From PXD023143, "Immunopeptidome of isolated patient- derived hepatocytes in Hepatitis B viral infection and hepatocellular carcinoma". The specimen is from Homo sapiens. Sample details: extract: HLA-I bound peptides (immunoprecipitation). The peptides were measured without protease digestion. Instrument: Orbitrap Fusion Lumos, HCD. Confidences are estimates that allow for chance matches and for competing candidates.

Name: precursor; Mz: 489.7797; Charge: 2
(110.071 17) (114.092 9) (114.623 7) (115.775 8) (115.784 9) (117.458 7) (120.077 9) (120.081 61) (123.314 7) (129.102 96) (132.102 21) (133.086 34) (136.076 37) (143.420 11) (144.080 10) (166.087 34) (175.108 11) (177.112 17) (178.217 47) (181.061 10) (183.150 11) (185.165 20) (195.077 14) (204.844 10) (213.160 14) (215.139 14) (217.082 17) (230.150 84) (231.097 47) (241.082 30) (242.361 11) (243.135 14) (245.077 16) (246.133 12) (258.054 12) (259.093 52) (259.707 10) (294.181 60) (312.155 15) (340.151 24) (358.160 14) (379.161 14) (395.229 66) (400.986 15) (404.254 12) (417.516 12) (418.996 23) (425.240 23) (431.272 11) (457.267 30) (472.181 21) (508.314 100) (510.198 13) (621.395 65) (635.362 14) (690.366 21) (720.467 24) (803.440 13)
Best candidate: EEVLLTFK
Match probability: 99%
Elemental formula: C46H75N9O14; Cleavages seen: 5 of 7; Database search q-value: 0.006; Taxon: Homo sapiens; Neutral mass: 977.545 Da; Order not fixed by the main ion series: F7-K8
Annotation:
508.314,y4+
129.102,y1-H2O+
395.229,y3+
621.395,y5+
120.081,immonium F
294.181,y2+
259.093,b2+
231.097,a2+
241.082,b2-H2O+
720.467,y6+
340.151,b3-H2O+
358.160,b3+